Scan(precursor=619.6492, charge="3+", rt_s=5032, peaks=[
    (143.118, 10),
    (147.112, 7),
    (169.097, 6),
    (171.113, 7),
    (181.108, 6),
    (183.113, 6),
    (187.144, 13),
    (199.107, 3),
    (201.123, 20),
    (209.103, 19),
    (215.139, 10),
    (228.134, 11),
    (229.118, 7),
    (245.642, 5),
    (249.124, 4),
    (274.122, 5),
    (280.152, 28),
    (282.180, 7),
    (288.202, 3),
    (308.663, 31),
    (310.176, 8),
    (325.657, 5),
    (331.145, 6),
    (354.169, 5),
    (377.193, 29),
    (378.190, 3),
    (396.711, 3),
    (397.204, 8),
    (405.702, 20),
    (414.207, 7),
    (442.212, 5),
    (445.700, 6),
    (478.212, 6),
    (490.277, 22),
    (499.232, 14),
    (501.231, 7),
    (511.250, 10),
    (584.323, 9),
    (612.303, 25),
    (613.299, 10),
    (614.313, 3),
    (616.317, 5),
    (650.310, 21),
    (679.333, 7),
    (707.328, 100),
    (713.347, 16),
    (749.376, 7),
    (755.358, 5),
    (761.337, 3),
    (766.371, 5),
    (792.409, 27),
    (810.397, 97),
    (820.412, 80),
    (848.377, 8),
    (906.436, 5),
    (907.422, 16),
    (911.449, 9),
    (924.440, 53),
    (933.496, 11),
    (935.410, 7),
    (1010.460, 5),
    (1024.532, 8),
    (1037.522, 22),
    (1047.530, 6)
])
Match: HAPALC(cam)GIINPTTNSYK, 99%
Calculated mass: 1855.9251 Da
Precursor mass error: +0.4 ppm
Matched intensity: 73%
Cleavages seen: 14 of 16
Measured neutral mass: 1855.926 Da
Fragment assignments: 143.118 [int GI-CO]; 147.112 [y1]; 169.097 [int AP]; 171.113 [int GI]; 181.108 [a2]; 199.107 [y3^2]; 209.103 [b2]; 228.134 [int IN]; 245.642 [b5^2]; 274.122 [int LC(cam)]; 282.180 [int PAL]; 310.176 [y2]; 325.657 [b6^2]; 331.145 [int LC(cam)G]; 354.169 [b7^2]; 377.193 [b4]; 397.204 [y3]; 405.702 [y7^2]; 442.212 [int PALC(cam)]; 490.277 [b5]; 499.232 [int PALC(cam)G]; 501.231 [int PTTNS]; 511.250 [y4]; 612.303 [y5]; 614.313 [b12-H2O^2]; 650.310 [b6]; 679.333 [a7]; 707.328 [b7]; 713.347 [y6]; 810.397 [y7]; 820.412 [b8]; 906.436 [y8-H2O]; 907.422 [y8-NH3]; 924.440 [y8]; 933.496 [b9]; 1037.522 [y9]; 1047.530 [b10]

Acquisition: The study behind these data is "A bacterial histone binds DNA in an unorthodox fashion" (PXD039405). Conditions of this sample: organism: Bdellovibrio bacteriovorus; material: cells; extract: whole cell extract; method: Q Exactive, HCD, 120 min gradient. The digesting enzyme was trypsin. Note that fragmentation was by HCD.